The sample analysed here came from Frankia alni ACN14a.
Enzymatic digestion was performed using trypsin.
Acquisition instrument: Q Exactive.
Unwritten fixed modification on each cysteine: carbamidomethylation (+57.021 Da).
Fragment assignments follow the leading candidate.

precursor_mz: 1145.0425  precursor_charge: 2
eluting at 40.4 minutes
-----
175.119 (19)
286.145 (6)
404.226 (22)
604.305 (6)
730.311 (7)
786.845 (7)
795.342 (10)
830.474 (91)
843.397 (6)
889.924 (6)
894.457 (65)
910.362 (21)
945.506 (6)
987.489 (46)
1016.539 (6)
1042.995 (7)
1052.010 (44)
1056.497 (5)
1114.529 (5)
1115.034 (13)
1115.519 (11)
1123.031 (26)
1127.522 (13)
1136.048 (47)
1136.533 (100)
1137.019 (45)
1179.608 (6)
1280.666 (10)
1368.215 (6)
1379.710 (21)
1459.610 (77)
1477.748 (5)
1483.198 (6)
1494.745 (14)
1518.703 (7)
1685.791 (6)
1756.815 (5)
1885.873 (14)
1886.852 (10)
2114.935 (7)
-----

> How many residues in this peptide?
Its length is 20 residues.

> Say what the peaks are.
175.12 -> y1 +R, 404.23 -> y3 +TQ, 604.31 -> y5 +AE, 830.47 -> y7 +LL, 945.51 -> y8 +D, 1016.54 -> y9 +A, 1179.61 -> y10 +Y, 1280.67 -> y11 +T, 1379.71 -> y12 +V, 1494.75 -> y13 +D, 894.46 -> y15++ +HR, 987.49 -> y17++ +GE, 1052.01 -> y18++ +E, 795.34 -> b7, 910.36 -> b8 +D, 1459.61 -> b13, 730.31 -> b13++, 786.85 -> b14++ +L, 1685.79 -> b15 +L, 843.40 -> b15++, 1756.82 -> b16 +A, 1885.87 -> b17 +E, 2114.94 -> b19 +TQ, 1043.00 -> y18-H2O++, 1136.05 -> parent-H2O++, 1136.53 -> parent-NH3++

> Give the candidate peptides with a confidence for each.
GEEGEHRDVTYADLLAETQR
Estimated confidence: 99%

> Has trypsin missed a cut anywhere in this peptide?
1 missed: after R7.